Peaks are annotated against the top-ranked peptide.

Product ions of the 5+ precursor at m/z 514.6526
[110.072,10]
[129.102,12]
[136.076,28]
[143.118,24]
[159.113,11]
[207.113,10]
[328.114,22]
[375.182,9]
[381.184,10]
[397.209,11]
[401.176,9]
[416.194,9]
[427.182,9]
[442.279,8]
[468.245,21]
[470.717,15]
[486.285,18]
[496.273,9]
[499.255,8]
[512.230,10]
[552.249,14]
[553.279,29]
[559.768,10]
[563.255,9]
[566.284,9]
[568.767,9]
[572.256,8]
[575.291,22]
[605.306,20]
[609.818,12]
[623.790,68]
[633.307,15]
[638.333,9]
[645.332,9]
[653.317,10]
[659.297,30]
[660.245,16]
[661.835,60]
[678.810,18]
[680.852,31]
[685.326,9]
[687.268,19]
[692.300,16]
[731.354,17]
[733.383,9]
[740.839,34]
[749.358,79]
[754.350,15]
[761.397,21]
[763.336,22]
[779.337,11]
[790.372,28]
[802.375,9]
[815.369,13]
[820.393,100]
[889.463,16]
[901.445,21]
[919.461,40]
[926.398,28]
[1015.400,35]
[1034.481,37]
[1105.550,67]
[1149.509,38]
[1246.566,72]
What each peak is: y3 +SYK 397.209, y4 +A 468.245, y5 +H 605.306, y7 +SG 749.358, y7++ 375.182, y8 +A 820.393, y9 +V 919.461, y10 +D 1034.481, y11 +D 1149.509, y12 +P 1246.566, y12++ 623.790, y12+++ 416.194, y1-H2O 129.102, y7-H2O 731.354, y8-H2O 802.375, y9-H2O 901.445, y13-H2O++ 678.810, a2 143.118, internal PDD 328.114, internal PDDV 427.182, Imm-H 110.072, Imm-Y 136.076
Best candidate: AVYAGEHEKPLQPDDVASGHASYK
Conf.: highly likely
Alternative assignments: none
Modified residues: none | Intensity explained: 47%

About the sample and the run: Derived from Polytomella sp. SAG 198.80. Sample details: strain: SAG 198.80; material: cells; medium: HAP medium with acetate (1 gC/L); time: exponential growth phase. Protease: trypsin. MS instrument: Q Exactive HF.